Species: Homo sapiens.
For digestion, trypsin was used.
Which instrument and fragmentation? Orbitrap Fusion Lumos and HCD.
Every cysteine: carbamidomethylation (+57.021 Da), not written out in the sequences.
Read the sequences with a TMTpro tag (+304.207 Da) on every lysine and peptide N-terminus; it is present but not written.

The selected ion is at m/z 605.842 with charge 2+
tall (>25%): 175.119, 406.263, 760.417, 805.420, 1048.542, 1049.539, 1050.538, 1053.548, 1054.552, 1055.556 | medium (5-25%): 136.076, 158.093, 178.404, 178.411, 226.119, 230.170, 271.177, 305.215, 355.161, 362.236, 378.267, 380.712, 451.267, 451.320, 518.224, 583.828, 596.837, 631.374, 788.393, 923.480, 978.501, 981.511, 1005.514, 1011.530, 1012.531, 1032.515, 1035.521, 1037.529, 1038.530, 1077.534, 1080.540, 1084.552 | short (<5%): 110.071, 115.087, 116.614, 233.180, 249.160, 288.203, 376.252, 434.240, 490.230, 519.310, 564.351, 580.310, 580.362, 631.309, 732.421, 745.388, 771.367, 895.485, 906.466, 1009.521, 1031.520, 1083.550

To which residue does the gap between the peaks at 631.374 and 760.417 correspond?
Taking the difference yields 129.043, in agreement with glutamate (E), residue mass 129.043.

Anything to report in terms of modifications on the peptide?
No, none.

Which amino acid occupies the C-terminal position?
The residue is arginine (R).

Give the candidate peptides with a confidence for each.
TPQEYLR
Confidence: almost certain, 99%

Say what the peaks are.
175.119 → y1+
288.203 → y2+
451.267 → y3+
580.310 → y4+
805.420 → y6+
406.263 → b1+
631.374 → b3+
760.417 → b4+
923.480 → b5+
158.093 → y1-NH3+
271.177 → y2-NH3+
434.240 → y3-NH3+
788.393 → y6-NH3+
378.267 → a1+
732.421 → a4+
895.485 → a5+
596.837 → precursor-H2O++
355.161 → int PQE
518.224 → int PQEY
631.309 → int PQEYL
136.076 → imm(Y)
305.215 → whole tag

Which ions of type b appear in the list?
b1, b3, b4 and b5.